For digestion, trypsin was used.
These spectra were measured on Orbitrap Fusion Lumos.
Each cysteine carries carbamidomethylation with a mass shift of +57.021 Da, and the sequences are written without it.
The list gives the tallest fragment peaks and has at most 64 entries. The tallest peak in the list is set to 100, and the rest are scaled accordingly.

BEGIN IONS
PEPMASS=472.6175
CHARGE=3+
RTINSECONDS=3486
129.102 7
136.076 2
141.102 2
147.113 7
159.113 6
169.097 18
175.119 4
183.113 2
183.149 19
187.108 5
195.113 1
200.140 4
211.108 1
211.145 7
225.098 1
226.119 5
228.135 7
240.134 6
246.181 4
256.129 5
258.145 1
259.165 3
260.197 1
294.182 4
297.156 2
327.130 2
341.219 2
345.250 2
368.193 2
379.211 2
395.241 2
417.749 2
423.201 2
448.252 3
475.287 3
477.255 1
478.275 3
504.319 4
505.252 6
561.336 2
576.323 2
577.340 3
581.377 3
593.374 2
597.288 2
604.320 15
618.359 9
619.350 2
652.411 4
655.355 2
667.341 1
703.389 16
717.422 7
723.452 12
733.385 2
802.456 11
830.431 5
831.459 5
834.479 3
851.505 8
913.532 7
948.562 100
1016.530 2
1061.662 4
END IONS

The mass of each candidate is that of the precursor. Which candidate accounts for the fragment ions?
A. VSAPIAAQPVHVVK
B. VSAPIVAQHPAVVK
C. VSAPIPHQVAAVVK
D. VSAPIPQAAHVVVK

Option D: VSAPIPQAAHVVVK. Ion types: b and y; matched: 8 for A, 7 for B, 8 for C and 10 for D.

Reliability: 99%
Interpreted peaks: 129.102 = y1-18, 147.113 = y1, 159.113 = a2, 169.097 = b2-18, 183.149 = internal PI-28, 187.108 = b2, 211.145 = internal PI, 226.119 = internal PQ, 240.134 = b3-18, 246.181 = y2, 256.129 = internal SAP, 258.145 = b3, 297.156 = internal PQA, 345.250 = y3, 368.193 = internal PQAA, 379.211 = internal AAHV, 417.749 = y8-17^2+, 505.252 = internal PQAAH, 581.377 = y5, 604.320 = internal PQAAHV, 652.411 = y6, 723.452 = y7, 834.479 = y8-17, 851.505 = y8, 948.562 = y9